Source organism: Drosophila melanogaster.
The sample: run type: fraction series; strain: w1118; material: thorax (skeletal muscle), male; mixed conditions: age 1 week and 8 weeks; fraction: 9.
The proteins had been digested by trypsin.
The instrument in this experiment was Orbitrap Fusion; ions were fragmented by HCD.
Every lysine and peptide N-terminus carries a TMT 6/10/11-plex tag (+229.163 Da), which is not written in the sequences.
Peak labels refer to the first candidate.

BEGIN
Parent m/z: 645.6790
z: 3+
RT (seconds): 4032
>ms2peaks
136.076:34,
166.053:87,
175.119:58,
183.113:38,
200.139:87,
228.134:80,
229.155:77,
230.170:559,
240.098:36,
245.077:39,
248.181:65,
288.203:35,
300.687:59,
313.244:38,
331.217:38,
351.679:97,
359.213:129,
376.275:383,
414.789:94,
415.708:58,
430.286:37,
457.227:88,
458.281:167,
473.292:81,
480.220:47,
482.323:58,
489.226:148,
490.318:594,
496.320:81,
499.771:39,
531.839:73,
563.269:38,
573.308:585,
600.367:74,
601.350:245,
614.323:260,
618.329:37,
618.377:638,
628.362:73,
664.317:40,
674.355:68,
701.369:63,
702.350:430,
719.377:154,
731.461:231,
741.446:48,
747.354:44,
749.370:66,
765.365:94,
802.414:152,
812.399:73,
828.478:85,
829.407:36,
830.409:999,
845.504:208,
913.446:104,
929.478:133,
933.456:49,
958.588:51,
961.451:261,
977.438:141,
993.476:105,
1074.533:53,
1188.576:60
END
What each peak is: 200.139 int. LN-CO, 228.134 int. LN, 230.170 tag ion, 245.077 int. DE, 331.217 a1, 359.213 b1, 376.275 y1, 430.286 a2, 458.281 b2, 473.292 y2-NH3, 490.318 y2, 573.308 b3, 600.367 y3-H2O, 601.350 y3-NH3, 618.377 y3, 674.355 a4, 702.350 b4, 731.461 y4, 802.414 a5, 812.399 b5-H2O, 828.478 y5-NH3, 830.409 b5, 845.504 y5, 913.446 b6-CH4SO, 958.588 y6, 977.438 b6
Call: EVDEQM(+15.99)LNIQNK - 0.99
Modifications: oxidation on M6
Error: -1.7 ppm
Matched intensity: 68%
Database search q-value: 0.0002
Residues whose order the peaks leave open: none